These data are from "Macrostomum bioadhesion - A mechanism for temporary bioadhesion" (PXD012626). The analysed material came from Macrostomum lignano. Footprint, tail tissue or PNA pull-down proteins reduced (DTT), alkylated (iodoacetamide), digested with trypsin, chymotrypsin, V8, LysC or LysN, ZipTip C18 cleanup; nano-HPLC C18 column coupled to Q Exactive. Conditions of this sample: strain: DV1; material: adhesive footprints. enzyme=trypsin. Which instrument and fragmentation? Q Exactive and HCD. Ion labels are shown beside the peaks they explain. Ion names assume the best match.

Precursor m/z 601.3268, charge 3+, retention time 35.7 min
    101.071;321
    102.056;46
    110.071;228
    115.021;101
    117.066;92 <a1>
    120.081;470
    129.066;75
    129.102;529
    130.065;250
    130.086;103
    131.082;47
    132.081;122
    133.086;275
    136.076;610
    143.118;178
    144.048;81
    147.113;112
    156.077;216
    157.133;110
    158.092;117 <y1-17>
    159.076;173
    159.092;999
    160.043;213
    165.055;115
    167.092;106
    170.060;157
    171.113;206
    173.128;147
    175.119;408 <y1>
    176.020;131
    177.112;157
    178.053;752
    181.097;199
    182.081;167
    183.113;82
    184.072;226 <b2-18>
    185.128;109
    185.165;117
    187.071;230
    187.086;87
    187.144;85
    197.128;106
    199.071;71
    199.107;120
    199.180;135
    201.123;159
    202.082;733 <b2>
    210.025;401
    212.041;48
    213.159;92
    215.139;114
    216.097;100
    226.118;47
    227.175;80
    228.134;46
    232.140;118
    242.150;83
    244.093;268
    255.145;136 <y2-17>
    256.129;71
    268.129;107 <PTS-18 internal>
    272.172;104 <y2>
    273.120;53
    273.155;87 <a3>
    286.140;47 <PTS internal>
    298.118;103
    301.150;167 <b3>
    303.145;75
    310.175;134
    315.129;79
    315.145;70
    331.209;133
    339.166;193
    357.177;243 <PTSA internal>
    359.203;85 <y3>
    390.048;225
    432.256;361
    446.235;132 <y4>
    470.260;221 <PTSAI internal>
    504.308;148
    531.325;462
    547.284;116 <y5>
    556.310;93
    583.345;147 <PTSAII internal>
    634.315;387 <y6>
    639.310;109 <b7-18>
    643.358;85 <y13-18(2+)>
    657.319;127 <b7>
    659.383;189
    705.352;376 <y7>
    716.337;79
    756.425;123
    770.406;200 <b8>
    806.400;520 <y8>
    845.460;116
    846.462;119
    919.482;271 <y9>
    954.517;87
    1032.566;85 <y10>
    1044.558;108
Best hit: (+57.02)-SGVPTSAIIITASTSSPR
Assignment confidence: 0.75